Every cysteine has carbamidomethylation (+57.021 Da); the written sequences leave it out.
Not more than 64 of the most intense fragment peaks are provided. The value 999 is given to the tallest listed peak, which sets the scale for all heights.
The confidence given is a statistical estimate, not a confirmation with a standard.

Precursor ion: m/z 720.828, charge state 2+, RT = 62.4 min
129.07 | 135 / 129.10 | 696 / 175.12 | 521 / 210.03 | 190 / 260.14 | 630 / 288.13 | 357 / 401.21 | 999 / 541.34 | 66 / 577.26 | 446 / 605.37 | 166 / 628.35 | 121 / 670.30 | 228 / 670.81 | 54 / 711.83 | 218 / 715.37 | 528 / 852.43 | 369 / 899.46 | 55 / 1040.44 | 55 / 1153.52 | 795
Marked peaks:
175.12 → y1 +R
401.21 → y3 +PE
715.37 → y6 +SQV
852.43 → y7 +H
1153.52 → y10 +GDE
577.26 → y10++
670.30 → y11++ +W
288.13 → b2 +TW
1040.44 → b9
260.14 → a2
711.83 → precursor-H2O++
Top hit: TWGDEHSQVPER
Match confidence: firm, 99%
Calculated monoisotopic mass: 1439.6430 Da; Cleavages seen: 6 of 11; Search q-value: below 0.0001; From protein: GSH-dependent disulfide bond oxidoreductase (yghU, Q88IR6); Taxon: Pseudomonas putida; Precursor neutral mass: 1439.641 Da

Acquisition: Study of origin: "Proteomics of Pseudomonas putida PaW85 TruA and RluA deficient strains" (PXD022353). The sample was prepared from Pseudomonas putida KT2440. Conditions of this sample: strain: PaW85 (KT2440 isogenic); material: whole cells; genotype: wild type; medium: M9 glucose + casamino acids; time: mid-log phase. The digesting enzyme was trypsin. The experiment used LTQ Orbitrap XL as its mass spectrometer.